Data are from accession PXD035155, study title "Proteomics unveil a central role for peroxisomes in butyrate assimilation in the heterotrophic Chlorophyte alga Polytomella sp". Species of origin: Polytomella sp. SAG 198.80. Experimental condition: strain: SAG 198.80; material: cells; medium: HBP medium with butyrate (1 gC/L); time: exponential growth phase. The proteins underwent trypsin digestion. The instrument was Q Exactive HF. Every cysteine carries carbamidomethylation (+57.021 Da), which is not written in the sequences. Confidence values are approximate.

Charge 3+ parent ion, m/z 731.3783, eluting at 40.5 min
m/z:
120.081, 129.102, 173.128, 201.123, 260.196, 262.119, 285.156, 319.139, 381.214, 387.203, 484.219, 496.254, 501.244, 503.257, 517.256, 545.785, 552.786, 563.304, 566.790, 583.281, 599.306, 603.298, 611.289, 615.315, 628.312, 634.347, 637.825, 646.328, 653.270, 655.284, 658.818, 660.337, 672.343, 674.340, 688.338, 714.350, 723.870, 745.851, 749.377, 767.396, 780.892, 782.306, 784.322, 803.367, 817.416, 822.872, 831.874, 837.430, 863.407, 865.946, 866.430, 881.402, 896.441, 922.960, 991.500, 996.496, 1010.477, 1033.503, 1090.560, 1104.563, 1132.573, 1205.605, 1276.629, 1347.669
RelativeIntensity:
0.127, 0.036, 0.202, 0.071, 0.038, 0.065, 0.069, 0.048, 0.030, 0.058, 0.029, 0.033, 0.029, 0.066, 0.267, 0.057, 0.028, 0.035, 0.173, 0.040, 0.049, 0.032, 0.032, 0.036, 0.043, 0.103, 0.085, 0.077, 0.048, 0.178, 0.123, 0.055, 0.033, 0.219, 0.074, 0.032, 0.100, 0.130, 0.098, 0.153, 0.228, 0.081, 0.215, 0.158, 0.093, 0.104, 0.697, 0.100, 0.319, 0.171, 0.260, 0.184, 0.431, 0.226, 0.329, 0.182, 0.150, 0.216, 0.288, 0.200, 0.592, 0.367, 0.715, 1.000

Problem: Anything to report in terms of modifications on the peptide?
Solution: Nope.

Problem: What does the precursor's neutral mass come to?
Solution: By the relation M = (m/z − 1.00728) × 3, M is 2191.113 Da.

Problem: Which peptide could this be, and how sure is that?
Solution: {"SIFNGLNVAADVKNDASSELK": 0.99}

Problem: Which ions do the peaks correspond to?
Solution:
- 120.08: Imm-F
- 129.10: y1-H2O
- 173.13: a2
- 201.12: b2
- 260.20: y2
- 262.12: internal-FN
- 285.16: internal-NGL
- 319.14: internal-FNG
- 496.25: y9(2+)
- 501.24: b5-H2O
- 545.79: y10(2+)
- 563.30: y5
- 603.30: y11(2+)
- 615.32: b6-NH3
- 634.35: y6
- 674.34: y13(2+)
- 723.87: y14(2+)
- 749.38: y7
- 780.89: y15(2+)
- 837.43: y16(2+)
- 863.41: y8
- 865.95: y17(2+)
- 922.96: y18(2+)
- 991.50: y9
- 996.50: y19(2+)
- 1090.56: y10
- 1205.61: y11
- 1276.63: y12
- 1347.67: y13

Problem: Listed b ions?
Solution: b2.

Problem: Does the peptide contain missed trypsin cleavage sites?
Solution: Yes; the enzyme missed 1, after K13.